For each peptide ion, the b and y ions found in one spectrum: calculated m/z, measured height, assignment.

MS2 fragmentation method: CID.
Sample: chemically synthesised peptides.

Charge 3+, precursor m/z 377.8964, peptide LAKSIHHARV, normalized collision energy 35
[
* 157.115 130 b3 2+
* 185.128 100 b2
* 241.645 599 y4 2+
* 310.175 60 y5 2+
* 325.703 100 b6 2+
* 345.224 999 y3
* 366.717 90 y6 2+
* 394.232 80 b7 2+
* 400.255 20 b4
* 410.233 400 y7 2+
* 474.280 929 y8 2+
* 482.283 240 y4
* 509.799 929 y9 2+
* 619.342 40 y5
* 650.398 170 b6
* 819.458 20 y7
]

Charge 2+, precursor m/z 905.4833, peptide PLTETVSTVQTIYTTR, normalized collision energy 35
[
* 276.167 10 y2
* 312.192 40 b3
* 377.214 90 y3
* 441.234 70 b4
* 540.278 440 y4
* 542.282 70 b5
* 641.350 150 b6
* 653.362 130 y5
* 728.383 60 b7
* 754.409 220 y6
* 800.415 10 y14 2+
* 829.430 30 b8
* 882.468 589 y7
* 928.499 40 b9
* 981.536 320 y8
* 1056.557 60 b10
* 1082.584 290 y9
* 1157.605 30 b11
* 1169.616 999 y10
* 1268.684 210 y11
* 1270.689 70 b12
* 1369.732 130 y12
* 1433.752 40 b13
* 1498.775 50 y13
* 1534.800 10 b14
* 1599.822 80 y14
]

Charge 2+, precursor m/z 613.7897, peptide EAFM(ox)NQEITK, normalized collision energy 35
[
* 201.087 20 b2
* 248.160 360 y2
* 309.676 10 y5 2+
* 348.155 40 b3
* 361.245 170 y3
* 366.698 30 y6 2+
* 440.216 160 y7 2+
* 490.287 220 y4
* 495.191 30 b4
* 513.750 999 y8 2+
* 549.268 200 y9 2+
* 618.346 30 y5
* 732.389 370 y6
* 737.292 60 b6
* 866.335 50 b7
* 879.424 160 y7
* 979.419 100 b8
* 1026.492 70 y8
* 1080.467 90 b9
* 1097.530 30 y9
]

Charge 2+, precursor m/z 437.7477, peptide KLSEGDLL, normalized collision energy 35
[
* 132.102 150 y1
* 242.186 70 b2
* 245.186 90 y2
* 329.218 40 b3
* 360.213 70 y3
* 372.200 110 b7 2+
* 417.234 60 y4
* 458.261 80 b4
* 515.282 20 b5
* 546.277 40 y5
* 630.309 180 b6
* 633.309 70 y6
* 743.393 999 b7
]

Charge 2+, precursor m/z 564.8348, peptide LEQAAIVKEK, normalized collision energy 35
[
* 243.134 409 b2
* 276.155 182 y2
* 371.193 318 b3
* 404.250 318 y3
* 427.261 45 b8 2+
* 442.230 272 b4
* 443.771 863 y8 2+
* 491.782 91 b9 2+
* 503.319 636 y4
* 508.293 454 y9 2+
* 513.267 545 b5
* 616.403 545 y5
* 626.351 227 b6
* 687.440 818 y6
* 725.419 227 b7
* 758.477 999 y7
* 853.514 91 b8
* 886.536 954 y8
* 982.557 409 b9
* 1015.578 45 y9
]

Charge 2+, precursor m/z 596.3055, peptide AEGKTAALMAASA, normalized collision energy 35
[
* 177.087 40 y2
* 201.087 20 b2
* 248.124 60 y3
* 258.108 20 b3
* 315.166 20 b7 2+
* 319.161 70 y4
* 371.708 10 b8 2+
* 386.203 50 b4
* 437.229 30 b9 2+
* 450.202 320 y5
* 467.755 20 y10 2+
* 472.747 549 b10 2+
* 487.251 80 b5
* 496.266 60 y11 2+
* 508.266 749 b11 2+
* 551.782 999 b12 2+
* 558.288 270 b6
* 560.787 110 y12 2+
* 563.286 160 y6
* 629.325 130 b7
* 634.323 50 y7
* 705.360 20 y8
* 742.409 440 b8
* 806.408 30 y9
* 873.450 360 b9
* 944.487 230 b10
* 991.524 60 y11
* 1015.524 320 b11
]

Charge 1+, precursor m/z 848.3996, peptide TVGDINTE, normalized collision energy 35
[
* 249.108 43 y2
* 363.151 118 y3
* 373.172 204 b4
* 476.235 107 y4
* 486.256 999 b5
* 600.299 677 b6
* 648.284 838 y6
* 701.346 945 b7
* 747.352 21 y7
]

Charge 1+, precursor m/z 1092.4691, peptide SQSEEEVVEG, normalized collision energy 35
[
* 561.215 20 b5
* 661.304 20 y6
* 690.258 80 b6
* 789.326 400 b7
* 790.346 20 y7
* 877.379 20 y8
* 888.395 759 b8
* 1017.437 999 b9
]

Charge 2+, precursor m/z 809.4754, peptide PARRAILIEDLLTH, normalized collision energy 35
[
* 257.124 120 y2
* 325.198 40 b3
* 370.208 30 y3
* 389.756 10 b7 2+
* 446.298 40 b8 2+
* 481.299 40 b4
* 483.293 599 y4
* 510.819 140 b9 2+
* 533.811 10 y9 2+
* 552.336 20 b5
* 568.333 999 b10 2+
* 569.329 889 y10 2+
* 598.320 180 y5
* 624.875 230 b11 2+
* 665.421 90 b6
* 681.417 370 b12 2+
* 725.430 60 y12 2+
* 727.362 50 y6
* 731.941 420 b13 2+
* 760.949 70 y13 2+
* 778.505 260 b7
* 840.446 80 y7
* 891.589 70 b8
* 953.530 60 y8
* 1020.631 240 b9
* 1066.614 30 y9
* 1135.658 959 b10
* 1137.651 160 y10
* 1248.742 10 b11
* 1293.753 40 y11
* 1361.826 20 b12
* 1462.874 40 b13
]

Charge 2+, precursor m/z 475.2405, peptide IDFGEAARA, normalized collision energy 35
[
* 229.118 470 b2
* 246.156 100 y2
* 287.651 20 y6 2+
* 317.193 180 y3
* 361.185 400 y7 2+
* 376.187 190 b3
* 388.230 390 y4
* 418.698 40 y8 2+
* 430.717 440 b8 2+
* 433.208 80 b4
* 517.273 180 y5
* 562.251 120 b5
* 574.294 480 y6
* 633.288 70 b6
* 704.325 60 b7
* 721.363 999 y7
* 836.390 130 y8
]

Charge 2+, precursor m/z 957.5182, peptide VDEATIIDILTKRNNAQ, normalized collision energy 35
[
* 344.145 30 b3
* 415.182 50 b4
* 472.767 10 y8 2+
* 516.230 60 b5
* 529.309 40 y9 2+
* 586.823 50 y10 2+
* 602.300 490 y5
* 629.314 160 b6
* 643.365 170 y11 2+
* 656.872 30 b12 2+
* 699.907 150 y12 2+
* 730.395 410 y6
* 734.922 10 b13 2+
* 742.398 100 b7
* 750.431 220 y13 2+
* 785.949 340 y14 2+
* 791.944 40 b14 2+
* 831.443 879 y7
* 848.965 20 b15 2+
* 850.471 979 y15 2+
* 857.425 180 b8
* 884.484 90 b16 2+
* 907.984 120 y16 2+
* 944.527 470 y8
* 970.509 60 b9
* 1057.611 729 y9
* 1083.593 50 b10
* 1172.638 999 y10
* 1184.641 30 b11
* 1285.722 939 y11
* 1312.736 10 b12
* 1398.806 190 y12
* 1499.854 80 y13
* 1570.891 20 y14
]

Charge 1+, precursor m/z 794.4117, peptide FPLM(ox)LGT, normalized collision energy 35
[
* 245.128 50 b2
* 358.213 320 b3
* 437.206 150 y4
* 505.248 689 b4
* 550.291 100 y5
* 618.332 999 b5
* 647.343 519 y6
* 675.353 959 b6
]

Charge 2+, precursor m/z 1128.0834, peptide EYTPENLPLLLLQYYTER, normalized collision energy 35
[
* 405.209 30 y3
* 568.273 70 y4
* 731.336 150 y5
* 847.383 100 b7
* 859.394 190 y6
* 931.507 919 y15 2+
* 972.479 300 y7
* 982.030 270 y16 2+
* 1057.520 20 b9
* 1085.563 270 y8
* 1170.604 60 b10
* 1198.647 110 y9
* 1283.688 70 b11
* 1311.731 20 y10
* 1396.772 50 b12
* 1408.783 999 y11
* 1521.868 90 y12
* 1524.831 30 b13
* 1635.911 50 y13
* 1687.894 20 b14
* 1850.958 10 b15
* 1862.006 40 y15
]